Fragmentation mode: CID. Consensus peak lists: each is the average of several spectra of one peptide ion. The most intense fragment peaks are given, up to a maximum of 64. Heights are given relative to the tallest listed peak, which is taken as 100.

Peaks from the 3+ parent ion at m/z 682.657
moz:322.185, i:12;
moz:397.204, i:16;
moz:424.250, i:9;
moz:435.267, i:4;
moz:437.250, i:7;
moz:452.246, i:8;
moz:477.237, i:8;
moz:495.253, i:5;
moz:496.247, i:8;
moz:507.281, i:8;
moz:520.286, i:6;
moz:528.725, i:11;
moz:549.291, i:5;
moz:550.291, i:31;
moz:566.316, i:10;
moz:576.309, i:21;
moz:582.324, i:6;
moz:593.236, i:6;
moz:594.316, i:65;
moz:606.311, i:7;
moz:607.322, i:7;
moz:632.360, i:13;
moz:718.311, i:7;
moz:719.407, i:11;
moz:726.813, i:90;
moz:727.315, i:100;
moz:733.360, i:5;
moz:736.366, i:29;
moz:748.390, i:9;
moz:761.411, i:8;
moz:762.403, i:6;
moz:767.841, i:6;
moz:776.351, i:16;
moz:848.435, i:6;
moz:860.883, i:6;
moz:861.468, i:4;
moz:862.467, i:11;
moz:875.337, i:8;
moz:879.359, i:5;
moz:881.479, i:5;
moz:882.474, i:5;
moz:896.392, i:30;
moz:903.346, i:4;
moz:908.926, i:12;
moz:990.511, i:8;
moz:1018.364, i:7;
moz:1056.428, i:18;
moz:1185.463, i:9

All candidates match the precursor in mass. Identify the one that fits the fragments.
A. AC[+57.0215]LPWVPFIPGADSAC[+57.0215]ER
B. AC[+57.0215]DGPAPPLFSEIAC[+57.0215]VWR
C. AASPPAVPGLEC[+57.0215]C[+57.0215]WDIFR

C fits best.

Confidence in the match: 99%
Fragment matches:
y11 2+ iso1	727.32
y11 2+	726.81
b7	594.32
y4	550.29
y6	896.39
y5	736.37
b7-H2O	576.31
y7	1056.43
internal-PGLE	397.20
y12 2+	776.35
y2	322.19
y15 2+	908.93
y7 2+	528.73
a7	566.32
y8	1185.46
b9	748.39
b11	990.51
b6-H2O	477.24
y11-NH3 2+	718.31
y8 2+	593.24
y12-NH3 2+	767.84
y6-NH3	879.36
b6	495.25
y3	435.27
b10	861.47